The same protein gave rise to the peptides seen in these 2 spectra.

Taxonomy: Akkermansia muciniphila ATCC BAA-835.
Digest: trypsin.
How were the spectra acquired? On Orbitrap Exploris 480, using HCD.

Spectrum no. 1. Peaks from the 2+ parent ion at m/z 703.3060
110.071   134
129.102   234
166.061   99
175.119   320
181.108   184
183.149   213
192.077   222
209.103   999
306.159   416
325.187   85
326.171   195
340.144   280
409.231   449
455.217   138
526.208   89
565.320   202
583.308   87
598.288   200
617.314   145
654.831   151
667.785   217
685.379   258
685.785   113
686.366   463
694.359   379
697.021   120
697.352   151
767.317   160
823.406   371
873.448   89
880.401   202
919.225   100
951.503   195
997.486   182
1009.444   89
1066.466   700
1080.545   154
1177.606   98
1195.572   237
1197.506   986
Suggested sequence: AHMGELTMNDMR
Confidence in the match: firm
Peak labels: 110.071 -> immonium H; 175.119 -> y1; 181.108 -> a2; 209.103 -> b2; 306.159 -> y2; 340.144 -> b3; 526.208 -> b5; 667.785 -> y11^2+; 767.317 -> y6; 880.401 -> y7; 1009.444 -> y8; 1066.466 -> y9; 1197.506 -> y10

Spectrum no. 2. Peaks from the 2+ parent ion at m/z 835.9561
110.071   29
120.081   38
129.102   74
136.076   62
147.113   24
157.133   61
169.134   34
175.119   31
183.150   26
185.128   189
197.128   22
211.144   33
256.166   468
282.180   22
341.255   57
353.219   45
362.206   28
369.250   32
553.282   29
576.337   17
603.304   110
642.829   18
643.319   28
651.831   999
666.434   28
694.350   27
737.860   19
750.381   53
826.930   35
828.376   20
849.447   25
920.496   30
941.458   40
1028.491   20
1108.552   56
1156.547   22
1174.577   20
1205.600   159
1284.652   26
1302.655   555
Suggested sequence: ALALPPGMAVC(+71.04)TLSQK
Confidence in the match: good
Peak labels: 129.102 -> y1-H2O; 147.113 -> y1; 157.133 -> a2; 183.150 -> int(LP-CO); 185.128 -> b2; 211.144 -> int(LP); 256.166 -> b3; 282.180 -> int(ALP); 341.255 -> a4; 362.206 -> y3; 369.250 -> b4; 553.282 -> int(PPGMAV); 576.337 -> y5; 603.304 -> y11^2+; 642.829 -> y12-H2O^2+; 643.319 -> y12-NH3^2+; 651.831 -> y12^2+; 750.381 -> y6; 849.447 -> y7; 920.496 -> y8; 1108.552 -> y10; 1205.600 -> y11; 1284.652 -> y12-H2O; 1302.655 -> y12

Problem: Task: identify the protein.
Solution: Alanine--glyoxylate transaminase (Amuc_0703, B2UQ05).

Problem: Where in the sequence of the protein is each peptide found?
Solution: ALALPPGMAVCTLSQK (188-203), AHMGELTMNDMR (333-344).

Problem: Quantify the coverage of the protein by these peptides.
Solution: Coverage: 28 of 357 residues, 8%.